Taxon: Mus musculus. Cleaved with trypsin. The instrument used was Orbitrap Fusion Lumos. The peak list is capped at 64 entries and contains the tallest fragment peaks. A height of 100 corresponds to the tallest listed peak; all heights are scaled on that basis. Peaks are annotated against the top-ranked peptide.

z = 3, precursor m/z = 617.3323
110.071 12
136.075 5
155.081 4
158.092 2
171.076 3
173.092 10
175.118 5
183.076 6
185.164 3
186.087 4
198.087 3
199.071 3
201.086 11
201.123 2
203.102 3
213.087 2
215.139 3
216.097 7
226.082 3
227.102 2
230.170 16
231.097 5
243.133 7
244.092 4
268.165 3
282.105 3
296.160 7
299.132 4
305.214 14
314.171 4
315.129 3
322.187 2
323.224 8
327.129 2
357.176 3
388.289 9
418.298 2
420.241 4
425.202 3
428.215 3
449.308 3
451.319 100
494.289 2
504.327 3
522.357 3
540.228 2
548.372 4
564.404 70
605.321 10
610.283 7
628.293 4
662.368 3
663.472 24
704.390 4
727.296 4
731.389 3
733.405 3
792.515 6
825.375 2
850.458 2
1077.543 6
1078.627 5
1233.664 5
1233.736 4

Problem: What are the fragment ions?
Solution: y1 451.32, y2 564.40, y3 663.47, y4 792.52, y10^2+ 704.39, b2 201.09, b3 314.17, b6 628.29, b2-H2O 183.08, b3-H2O 296.16, b4-H2O 425.20, b5-NH3 540.23, b6-H2O 610.28, b8-H2O 825.38, a2 173.09, internal NA-CO 158.09, internal NA 186.09, internal NT-H2O 198.09, internal TE-CO 203.10, internal TE-H2O 213.09, internal LE-CO 215.14, internal NT 216.10, internal EN-H2O 226.08, internal TE 231.10, internal LE 243.13, internal EN 244.09, internal ENA 315.13, internal LEN 357.18, internal ALEN 428.22, whole tag 305.21

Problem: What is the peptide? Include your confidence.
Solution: EALENANTNTEVLK(tmtpro) [secure, 99%]

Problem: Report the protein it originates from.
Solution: Charged multivesicular body protein 4b (Chmp4b, Q9D8B3), residues 94 to 107.